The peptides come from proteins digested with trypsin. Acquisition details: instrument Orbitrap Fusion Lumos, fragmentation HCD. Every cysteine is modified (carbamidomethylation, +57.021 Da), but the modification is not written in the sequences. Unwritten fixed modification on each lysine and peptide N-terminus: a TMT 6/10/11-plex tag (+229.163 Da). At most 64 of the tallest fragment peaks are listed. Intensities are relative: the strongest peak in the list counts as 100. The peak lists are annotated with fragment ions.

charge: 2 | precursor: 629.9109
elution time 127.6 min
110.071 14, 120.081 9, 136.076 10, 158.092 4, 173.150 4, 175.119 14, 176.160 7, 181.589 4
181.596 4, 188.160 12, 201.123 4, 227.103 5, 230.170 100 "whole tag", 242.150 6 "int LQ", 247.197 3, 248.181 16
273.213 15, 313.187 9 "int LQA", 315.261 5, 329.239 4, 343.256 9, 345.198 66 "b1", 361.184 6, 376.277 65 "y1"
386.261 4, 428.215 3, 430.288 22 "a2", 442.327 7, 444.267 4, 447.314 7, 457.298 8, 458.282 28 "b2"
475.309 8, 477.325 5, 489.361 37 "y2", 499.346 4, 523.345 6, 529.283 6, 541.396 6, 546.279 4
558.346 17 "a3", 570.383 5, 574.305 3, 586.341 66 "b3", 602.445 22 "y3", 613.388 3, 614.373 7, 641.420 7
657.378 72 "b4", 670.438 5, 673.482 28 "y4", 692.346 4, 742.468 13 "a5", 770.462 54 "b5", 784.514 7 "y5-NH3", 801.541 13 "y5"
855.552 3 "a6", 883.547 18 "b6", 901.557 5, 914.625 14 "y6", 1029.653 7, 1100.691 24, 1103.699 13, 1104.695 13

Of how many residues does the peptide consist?
Number of residues: 7.

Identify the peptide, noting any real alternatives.
1. DLQALLK | 98%